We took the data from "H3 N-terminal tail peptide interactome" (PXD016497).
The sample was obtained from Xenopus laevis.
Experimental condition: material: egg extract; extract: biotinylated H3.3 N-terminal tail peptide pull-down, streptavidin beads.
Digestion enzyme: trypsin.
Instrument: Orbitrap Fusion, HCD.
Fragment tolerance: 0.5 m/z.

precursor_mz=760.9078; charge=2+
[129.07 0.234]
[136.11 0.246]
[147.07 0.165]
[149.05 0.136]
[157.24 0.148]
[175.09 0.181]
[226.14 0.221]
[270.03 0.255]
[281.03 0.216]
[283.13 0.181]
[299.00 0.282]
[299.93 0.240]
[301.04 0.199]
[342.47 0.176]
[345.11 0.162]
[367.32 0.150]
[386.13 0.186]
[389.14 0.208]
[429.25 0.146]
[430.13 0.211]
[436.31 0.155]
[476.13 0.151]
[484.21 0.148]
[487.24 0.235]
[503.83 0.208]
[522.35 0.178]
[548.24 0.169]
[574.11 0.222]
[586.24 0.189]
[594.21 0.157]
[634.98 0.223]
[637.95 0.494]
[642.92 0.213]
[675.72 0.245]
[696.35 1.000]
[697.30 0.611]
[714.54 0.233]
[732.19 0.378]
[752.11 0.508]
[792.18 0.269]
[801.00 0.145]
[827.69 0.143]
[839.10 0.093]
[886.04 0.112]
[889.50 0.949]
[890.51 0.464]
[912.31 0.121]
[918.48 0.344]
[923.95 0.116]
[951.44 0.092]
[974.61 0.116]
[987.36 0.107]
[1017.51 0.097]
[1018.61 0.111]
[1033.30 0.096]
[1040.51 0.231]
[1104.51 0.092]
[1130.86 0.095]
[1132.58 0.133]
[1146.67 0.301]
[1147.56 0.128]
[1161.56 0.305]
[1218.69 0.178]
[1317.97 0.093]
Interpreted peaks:
175.09 → y1+ +R
436.31 → y3+ +NF
889.50 → y8+
1017.51 → y9+ +K
1132.58 → y10+ +D
389.14 → b4+
157.24 → y1-H2O+
270.03 → b3-H2O+
476.13 → a5+
752.11 → parent-H2O++
890.51 → y8+ iso1
Possible sequences: {"VSTTDKPGVTVNFR": 0.90}
Modifications: none
Backbone bonds with an ion: 5 of 13
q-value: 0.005
Order taken from the database: V1-T4, P7-V11, N12-F13